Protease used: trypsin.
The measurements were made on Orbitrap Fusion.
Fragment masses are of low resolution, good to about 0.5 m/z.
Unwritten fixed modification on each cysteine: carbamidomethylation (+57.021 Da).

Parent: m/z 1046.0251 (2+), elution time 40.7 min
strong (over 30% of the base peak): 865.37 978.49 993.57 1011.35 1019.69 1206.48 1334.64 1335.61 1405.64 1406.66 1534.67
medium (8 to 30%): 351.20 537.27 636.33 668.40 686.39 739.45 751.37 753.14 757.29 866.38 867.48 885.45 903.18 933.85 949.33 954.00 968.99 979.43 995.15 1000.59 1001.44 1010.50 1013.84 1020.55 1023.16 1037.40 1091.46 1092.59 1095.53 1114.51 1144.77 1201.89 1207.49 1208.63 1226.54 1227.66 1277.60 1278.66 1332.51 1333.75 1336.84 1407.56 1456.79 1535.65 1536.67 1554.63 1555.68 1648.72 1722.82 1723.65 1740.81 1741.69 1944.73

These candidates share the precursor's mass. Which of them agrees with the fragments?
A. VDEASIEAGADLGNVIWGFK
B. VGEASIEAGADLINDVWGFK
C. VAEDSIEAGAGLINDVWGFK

Choose B, VGEASIEAGADLINDVWGFK. The number of matched b and y ions is 5 for A, 22 for B and 12 for C.

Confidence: very high
Peak labels:
865.37 → y7
1334.64 → y12
1206.48 → y10
1405.64 → y13
1534.67 → y14
978.49 → y8
1406.66 → y13 isotope
1535.65 → y14 isotope
1740.81 → b17
866.38 → y7 isotope
1208.63 → b13-H2O
1091.46 → y9
1741.69 → b17 isotope
1207.49 → y10 isotope
1095.53 → b12-H2O
1277.60 → y11
1278.66 → y11 isotope
1226.54 → b13
686.39 → b7
537.27 → y4
1554.63 → b16
979.43 → y8 isotope
1722.82 → b17-H2O
1555.68 → b16 isotope
1092.59 → y9 isotope
1227.66 → b13 isotope
757.29 → b8
739.45 → b8-H2O
885.45 → b10
636.33 → y5
351.20 → y3
751.37 → y6
1723.65 → b17-H2O isotope